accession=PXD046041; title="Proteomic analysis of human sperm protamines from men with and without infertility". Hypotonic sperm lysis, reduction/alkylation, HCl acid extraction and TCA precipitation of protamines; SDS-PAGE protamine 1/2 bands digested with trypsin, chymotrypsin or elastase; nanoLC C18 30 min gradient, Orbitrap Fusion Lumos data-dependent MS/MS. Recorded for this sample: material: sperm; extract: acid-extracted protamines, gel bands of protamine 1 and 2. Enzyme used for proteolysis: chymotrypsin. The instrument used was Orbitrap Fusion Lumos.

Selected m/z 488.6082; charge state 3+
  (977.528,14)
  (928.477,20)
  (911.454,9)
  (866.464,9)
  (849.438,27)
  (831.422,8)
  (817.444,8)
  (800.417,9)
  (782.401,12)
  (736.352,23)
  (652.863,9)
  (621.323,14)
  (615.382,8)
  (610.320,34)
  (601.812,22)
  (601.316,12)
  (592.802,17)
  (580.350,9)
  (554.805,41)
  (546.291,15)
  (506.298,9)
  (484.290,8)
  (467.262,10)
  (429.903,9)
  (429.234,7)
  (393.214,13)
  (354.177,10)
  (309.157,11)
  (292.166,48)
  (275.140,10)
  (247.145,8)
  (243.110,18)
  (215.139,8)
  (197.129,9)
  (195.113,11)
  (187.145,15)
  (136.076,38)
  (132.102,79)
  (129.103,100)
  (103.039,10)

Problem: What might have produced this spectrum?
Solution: YKTIDDLKNQIL - confident

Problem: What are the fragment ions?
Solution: 132.10 (y1), 136.08 (imm(Y)), 187.15 (internal TI-CO), 197.13 (internal TI-H2O), 215.14 (internal TI), 243.11 (internal NQ), 275.14 (b2-NH3), 292.17 (b2), 393.21 (b3), 484.29 (internal LKNQ), 506.30 (b4), 546.29 (b9 2+), 601.32 (b10-H2O 2+), 601.81 (b10-NH3 2+), 610.32 (b10 2+), 615.38 (y5), 621.32 (b5), 736.35 (b6), 831.42 (b7-H2O), 849.44 (b7), 977.53 (b8)

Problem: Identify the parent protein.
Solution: Keratin, type I cytoskeletal 10 (KRT10, P13645), residues 200 to 211.

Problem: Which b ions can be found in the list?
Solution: b2, b3, b4, b5, b6, b7, b8, b9 and b10.

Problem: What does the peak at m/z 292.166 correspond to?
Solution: Peak m/z 292.166 -> b2: the first 2 residues (YK), charge 1+.

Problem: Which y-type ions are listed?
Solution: y1 and y5.